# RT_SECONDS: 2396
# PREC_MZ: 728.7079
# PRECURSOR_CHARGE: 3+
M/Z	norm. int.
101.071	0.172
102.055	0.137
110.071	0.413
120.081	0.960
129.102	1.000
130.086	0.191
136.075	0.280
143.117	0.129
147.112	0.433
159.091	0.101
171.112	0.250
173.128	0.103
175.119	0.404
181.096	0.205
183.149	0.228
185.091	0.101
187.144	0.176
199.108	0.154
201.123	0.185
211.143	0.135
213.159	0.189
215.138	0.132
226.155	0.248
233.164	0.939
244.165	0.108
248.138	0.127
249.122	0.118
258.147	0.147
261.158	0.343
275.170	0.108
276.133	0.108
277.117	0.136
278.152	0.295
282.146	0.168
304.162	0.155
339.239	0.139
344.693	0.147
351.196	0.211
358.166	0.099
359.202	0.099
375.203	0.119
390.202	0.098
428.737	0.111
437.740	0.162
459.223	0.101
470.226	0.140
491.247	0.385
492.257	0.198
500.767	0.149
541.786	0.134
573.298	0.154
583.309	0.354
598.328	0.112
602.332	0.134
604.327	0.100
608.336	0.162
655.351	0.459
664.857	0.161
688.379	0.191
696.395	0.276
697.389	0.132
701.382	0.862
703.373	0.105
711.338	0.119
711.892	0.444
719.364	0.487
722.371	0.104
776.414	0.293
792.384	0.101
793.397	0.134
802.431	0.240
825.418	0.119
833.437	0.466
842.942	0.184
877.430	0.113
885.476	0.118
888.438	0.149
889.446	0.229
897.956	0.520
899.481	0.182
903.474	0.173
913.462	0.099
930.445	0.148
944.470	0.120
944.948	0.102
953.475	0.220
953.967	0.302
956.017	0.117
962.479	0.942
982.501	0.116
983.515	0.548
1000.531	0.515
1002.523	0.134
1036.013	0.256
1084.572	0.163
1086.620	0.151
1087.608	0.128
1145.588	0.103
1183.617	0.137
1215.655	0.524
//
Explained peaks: y1 175.119, y3 359.202, y5 602.332, y9^2 541.786, y10^2 598.328, y11^2 655.351, y12^2 711.892, y13^2 776.414, y14^2 833.437, y15^2 897.956, y16^2 962.479, y17^2 1036.013, b2 261.158, b3 390.202, b15^2 913.462, y12-NH3^2 703.373, y15-NH3^2 889.446, y16-NH3^2 953.967, b16-NH3^2 953.475, a2 233.164, immonium E 102.055, immonium H 110.071, immonium F 120.081
Candidate peptides:
  LFEENEINLTHIESRPSR 0.99
Calculated monoisotopic mass: 2183.0971 Da | Protein: Phenylalanine-4-hydroxylase (Pah, P16331) | Location: 54-71 | Organism: Mus musculus | Precursor neutral mass: 2183.102 Da
Probably co-isolated: KPLPDHVSIVEPKDEILPTTPISEQK [z=4] - y1 147.112, b2 226.155, y2 275.170, b3 339.239, y4 491.247, y5 604.327, b6 688.379, y6 701.382, y7 802.431, y8 903.474, y9 1000.531

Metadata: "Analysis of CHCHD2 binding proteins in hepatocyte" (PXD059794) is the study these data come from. The sample is from Mus musculus. The peptides result from digestion with trypsin. MS used: Q Exactive HF.